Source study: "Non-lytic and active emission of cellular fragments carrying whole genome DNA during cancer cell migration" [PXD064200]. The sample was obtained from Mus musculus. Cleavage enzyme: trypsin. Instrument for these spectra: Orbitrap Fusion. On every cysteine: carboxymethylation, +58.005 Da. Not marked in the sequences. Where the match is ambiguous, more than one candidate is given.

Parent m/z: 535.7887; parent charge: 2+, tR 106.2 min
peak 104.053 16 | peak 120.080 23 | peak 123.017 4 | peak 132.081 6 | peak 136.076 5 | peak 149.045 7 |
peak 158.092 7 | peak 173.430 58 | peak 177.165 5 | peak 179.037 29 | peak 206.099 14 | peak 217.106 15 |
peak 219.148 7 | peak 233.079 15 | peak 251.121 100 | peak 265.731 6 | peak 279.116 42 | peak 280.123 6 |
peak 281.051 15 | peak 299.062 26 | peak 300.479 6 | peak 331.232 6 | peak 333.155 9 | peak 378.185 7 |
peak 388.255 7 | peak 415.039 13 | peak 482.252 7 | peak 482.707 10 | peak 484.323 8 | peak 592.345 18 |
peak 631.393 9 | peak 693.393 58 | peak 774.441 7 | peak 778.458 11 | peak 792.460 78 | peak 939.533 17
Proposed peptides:
1. MFVTGFGALK | almost certain
Elemental formula: C51H79N11O12S
Precursor mass error: -0.2 ppm
Bond coverage: 6 of 9
Source protein: Transmembrane protease serine 11E (Tmprss11e, Q5S248)
Organism: Mus musculus
Measured neutral mass: 1069.563 Da
Order not fixed by the main ion series: G5-F6, A8-K10
Annotated peaks: immonium M (104.05), immonium F (120.08), a2+ (251.12), b2+ (279.12), y3+ (331.23), internal GFGA (333.16), b3+ (378.19), y4+ (388.26), y6+ (592.35), y7+ (693.39), y8+ (792.46), y9+ (939.53)